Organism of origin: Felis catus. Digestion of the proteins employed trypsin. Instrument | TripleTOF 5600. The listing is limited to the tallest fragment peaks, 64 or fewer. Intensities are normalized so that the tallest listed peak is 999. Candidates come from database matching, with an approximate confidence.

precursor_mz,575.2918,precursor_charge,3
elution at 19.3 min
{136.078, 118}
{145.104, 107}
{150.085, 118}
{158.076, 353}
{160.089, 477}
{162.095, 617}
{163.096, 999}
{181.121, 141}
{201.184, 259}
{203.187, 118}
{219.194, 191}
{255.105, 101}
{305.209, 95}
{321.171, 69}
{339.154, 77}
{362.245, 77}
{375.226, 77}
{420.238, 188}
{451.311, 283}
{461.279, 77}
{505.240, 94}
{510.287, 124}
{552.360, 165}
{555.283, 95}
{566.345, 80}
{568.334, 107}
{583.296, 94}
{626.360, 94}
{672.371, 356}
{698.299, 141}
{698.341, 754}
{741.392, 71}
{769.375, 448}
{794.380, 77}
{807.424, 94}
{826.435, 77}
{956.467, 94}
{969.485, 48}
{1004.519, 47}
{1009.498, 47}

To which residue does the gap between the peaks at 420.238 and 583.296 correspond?
The gap is 163.058, which matches tyrosine (Y), residue mass 163.063.

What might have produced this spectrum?
#1 (itraq8)-DYDAMGSQTK(itraq8): high

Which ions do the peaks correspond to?
451.311 is y1 | 552.360 is y2 | 420.238 is b1 | 583.296 is b2 | 698.341 is b3 | 769.375 is b4 | 375.226 is y4-H2O(2+) | 136.078 is immonium Y | 305.209 is intact tag